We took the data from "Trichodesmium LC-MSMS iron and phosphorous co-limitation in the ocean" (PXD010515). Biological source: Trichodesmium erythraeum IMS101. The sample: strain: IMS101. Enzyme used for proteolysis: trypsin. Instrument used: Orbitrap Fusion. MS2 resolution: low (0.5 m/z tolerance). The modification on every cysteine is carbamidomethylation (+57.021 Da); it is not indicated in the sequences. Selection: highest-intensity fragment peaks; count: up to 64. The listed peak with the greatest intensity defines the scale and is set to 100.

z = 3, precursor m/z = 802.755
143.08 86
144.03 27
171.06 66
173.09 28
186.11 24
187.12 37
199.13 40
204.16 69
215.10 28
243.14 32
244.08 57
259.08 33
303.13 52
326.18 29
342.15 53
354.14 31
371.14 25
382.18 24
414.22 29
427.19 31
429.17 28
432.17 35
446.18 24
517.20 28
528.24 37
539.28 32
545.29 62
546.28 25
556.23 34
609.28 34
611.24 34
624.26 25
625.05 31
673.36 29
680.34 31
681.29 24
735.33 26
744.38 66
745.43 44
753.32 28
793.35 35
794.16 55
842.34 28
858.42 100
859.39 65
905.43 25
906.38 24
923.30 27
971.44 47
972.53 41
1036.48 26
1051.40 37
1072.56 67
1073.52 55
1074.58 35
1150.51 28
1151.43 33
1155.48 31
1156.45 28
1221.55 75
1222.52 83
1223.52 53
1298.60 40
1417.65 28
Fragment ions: 204.16: y2; 303.13: y3; 432.17: y4; 545.29: y5; 673.36: y6; 744.38: y7; 858.42: y8; 971.44: y9; 1072.56: y10; 171.06: b2; 429.17: b4; 215.10: b4++; 923.30: b8; 1036.48: b9; 1150.51: b10; 1221.55: b11; 611.24: b11++; 186.11: y2-H2O; 414.22: y4-H2O; 905.43: b8-H2O; 1417.65: b13-H2O; 143.08: a2; 546.28: y5 isotope; 859.39: y8 isotope; 1073.52: y10 isotope
Possible identities:
- GLEEIEDHLNAITLNAQLEVGK, probability 0.99
Modifications: none
Molecular formula: C104H172N28O37
Monoisotopic mass: 2405.2438 Da
Intensity explained: 46%
Cleavages seen: 15 of 21
Order taken from the database: G1-L2, I5-H8, G21-K22